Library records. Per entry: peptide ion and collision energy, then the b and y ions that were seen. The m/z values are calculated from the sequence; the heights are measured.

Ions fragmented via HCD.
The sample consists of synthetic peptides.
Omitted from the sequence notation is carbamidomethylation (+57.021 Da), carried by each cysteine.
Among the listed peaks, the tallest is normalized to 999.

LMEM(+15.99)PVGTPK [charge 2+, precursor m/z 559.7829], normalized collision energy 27
147.113 30 y1
244.166 270 y2
245.132 470 b2
299.682 90 y6 2+
345.213 50 y3
373.199 50 y7 2+
374.174 240 b3
402.235 200 y4
437.721 250 y8 2+
501.303 30 y5
503.241 340 y9 2+
521.210 180 b4
598.356 919 y6
717.331 40 b6
745.391 330 y7
874.434 999 y8
1005.474 200 y9

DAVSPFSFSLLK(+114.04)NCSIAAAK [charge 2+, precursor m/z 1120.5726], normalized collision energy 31
187.071 140 b2
218.150 150 y2
286.140 230 b3
289.187 200 y3
360.224 240 y4
373.172 260 b4
560.340 110 y6
617.293 100 b6
704.325 90 b7
720.371 90 y7
812.430 150 y14 2+
834.414 460 y8
851.393 80 b8
934.490 999 y16 2+
978.006 480 y17 2+
1076.552 619 y9
1189.636 460 y10
1302.720 230 y11
1389.752 440 y12
1536.820 130 y13
1623.852 190 y14

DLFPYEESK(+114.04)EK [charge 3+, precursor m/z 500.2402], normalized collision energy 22
147.113 20 y1
229.118 220 b2
276.155 10 y2
303.166 10 y4 2+
376.187 70 b3
473.239 20 b4
513.741 30 y7 2+
518.293 40 y3
562.267 869 y8 2+
605.325 50 y4
635.801 999 y9 2+
636.303 599 b5
734.368 50 y5
765.345 10 b6
863.411 40 y6
1026.474 30 y7

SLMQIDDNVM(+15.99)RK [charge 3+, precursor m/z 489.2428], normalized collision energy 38
147.113 442 y1
201.123 999 b2
303.214 271 y2
332.184 100 y5 2+
389.697 185 y6 2+
447.211 214 y7 2+
450.249 271 y3
503.753 200 y8 2+
549.318 171 y4
567.782 43 y9 2+
633.302 71 y10 2+
663.361 328 y5
778.388 257 y6
893.415 614 y7
1006.499 271 y8
1134.557 43 y9

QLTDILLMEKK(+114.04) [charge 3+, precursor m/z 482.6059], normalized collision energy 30
242.150 120 b2
261.156 290 y1
325.171 80 y4 2+
343.198 40 b3
381.713 70 y5 2+
389.251 290 y2
438.255 40 y6 2+
458.225 250 b4
494.797 10 y7 2+
518.293 360 y3
552.310 10 y8 2+
571.309 380 b5
649.334 999 y4
684.393 180 b6
762.418 609 y5
797.477 20 b7
875.502 130 y6
988.586 10 y7

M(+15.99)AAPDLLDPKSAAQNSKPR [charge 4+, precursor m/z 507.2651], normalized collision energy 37
175.119 100 y1
219.080 490 b2
244.153 30 y4 2+
272.172 370 y2
290.117 260 b3
301.174 30 y5 2+
362.872 30 y10 3+
365.204 30 y6 2+
395.223 340 y11 3+
400.267 130 y3
400.722 100 y7 2+
436.241 60 y8 2+
479.757 420 y9 2+
487.299 270 y4
502.197 20 b5
508.955 10 y14 3+
543.804 360 y10 2+
579.648 40 y16 3+
592.331 999 y11 2+
601.342 410 y5
615.281 30 b6
649.844 80 y12 2+
729.400 170 y6
762.928 70 y14 2+
800.437 200 y7
820.442 100 y15 2+
868.968 20 y16 2+
871.474 160 y8
958.506 460 y9
1086.601 40 y10
1183.654 80 y11
1298.681 10 y12

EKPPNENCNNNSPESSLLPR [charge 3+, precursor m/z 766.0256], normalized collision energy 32
175.119 40 y1
258.145 30 b2
272.172 240 y2
355.198 10 b3
385.256 90 y3
449.753 340 y8 2+
493.269 30 y9 2+
498.340 60 y4
585.372 130 y5
672.404 330 y6
699.789 20 b12 2+
801.446 170 y7
898.499 999 y8
985.531 200 y9
1019.966 190 y18 2+
1099.574 70 y10
1311.538 10 b11

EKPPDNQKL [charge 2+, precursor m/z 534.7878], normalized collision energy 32
132.102 20 y1
258.145 20 b2
260.197 30 y2
355.198 20 b3
357.693 20 y6 2+
406.219 490 y7 2+
469.241 20 b8 2+
470.267 20 y8 2+
502.298 30 y4
617.325 20 y5
714.378 190 y6
809.379 10 b7
811.431 999 y7